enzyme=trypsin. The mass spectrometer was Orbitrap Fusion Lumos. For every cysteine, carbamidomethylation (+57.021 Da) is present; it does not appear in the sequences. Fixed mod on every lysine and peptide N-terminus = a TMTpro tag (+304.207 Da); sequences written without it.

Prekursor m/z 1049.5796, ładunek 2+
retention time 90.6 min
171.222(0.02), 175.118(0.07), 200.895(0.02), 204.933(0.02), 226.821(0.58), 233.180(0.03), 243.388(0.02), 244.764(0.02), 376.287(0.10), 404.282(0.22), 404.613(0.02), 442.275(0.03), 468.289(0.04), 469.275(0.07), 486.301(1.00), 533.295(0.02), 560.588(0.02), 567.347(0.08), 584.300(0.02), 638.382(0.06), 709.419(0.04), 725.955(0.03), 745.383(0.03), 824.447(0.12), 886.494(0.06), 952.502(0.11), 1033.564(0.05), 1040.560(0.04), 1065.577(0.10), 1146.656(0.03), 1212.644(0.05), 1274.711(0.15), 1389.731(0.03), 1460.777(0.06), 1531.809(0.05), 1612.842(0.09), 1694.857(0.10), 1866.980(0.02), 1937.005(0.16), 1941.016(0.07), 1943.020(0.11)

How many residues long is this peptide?
Number of residues: 16.

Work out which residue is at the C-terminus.
Arginine (R).

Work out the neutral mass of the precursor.
With 1.00728 as the proton mass, (m/z − 1.00728) × 2 = 2097.145 Da.

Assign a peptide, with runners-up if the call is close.
VYAADQLFATLDPTLR
ID confidence: 99%

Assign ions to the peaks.
175.118 (y1), 486.301 (y4), 886.494 (y8), 1033.564 (y9), 1146.656 (y10), 1274.711 (y11), 1389.731 (y12), 1460.777 (y13), 1531.809 (y14), 1694.857 (y15), 404.282 (b1), 567.347 (b2), 638.382 (b3), 709.419 (b4), 824.447 (b5), 952.502 (b6), 1065.577 (b7), 1212.644 (b8), 1612.842 (b12), 468.289 (y4-18), 469.275 (y4-17), 584.300 (y5-17), 376.287 (a1), 1040.560 (p-18^2+)

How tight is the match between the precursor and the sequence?
The m/z calculates to 1049.5788, so the error is +0.7 ppm.